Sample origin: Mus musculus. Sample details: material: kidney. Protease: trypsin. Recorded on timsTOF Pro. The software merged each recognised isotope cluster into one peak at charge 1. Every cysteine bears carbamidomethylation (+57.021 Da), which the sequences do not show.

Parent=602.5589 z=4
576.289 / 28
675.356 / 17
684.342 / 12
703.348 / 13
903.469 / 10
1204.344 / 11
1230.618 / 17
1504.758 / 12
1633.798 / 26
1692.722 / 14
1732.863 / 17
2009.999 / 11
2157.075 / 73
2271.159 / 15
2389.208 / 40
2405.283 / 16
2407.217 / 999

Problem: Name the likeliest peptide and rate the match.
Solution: HLFGK(+86.04)EEIHNNVEVVHTYR (0.90)

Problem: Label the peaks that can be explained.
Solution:
576.29,y(4)
675.36,y(5)
684.34,y(11)(2+)
703.35,b(11)(2+)
903.47,y(7)
1230.62,y(10)
1504.76,b(12)
1633.80,b(13)
1732.86,b(14)
2010.00,y(16)
2157.08,y(17)
2407.22,prec

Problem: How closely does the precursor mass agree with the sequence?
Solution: Theoretical m/z = 602.5593, thus error = -0.6 ppm.

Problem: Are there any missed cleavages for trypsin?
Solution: It has none.

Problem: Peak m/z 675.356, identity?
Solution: Ion y(5) is the peak at m/z 675.356: the last 5 residues (VHTYR), charge 1+.

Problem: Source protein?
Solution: Protein NDRG1 (Ndrg1, Q62433), residues 194 to 212.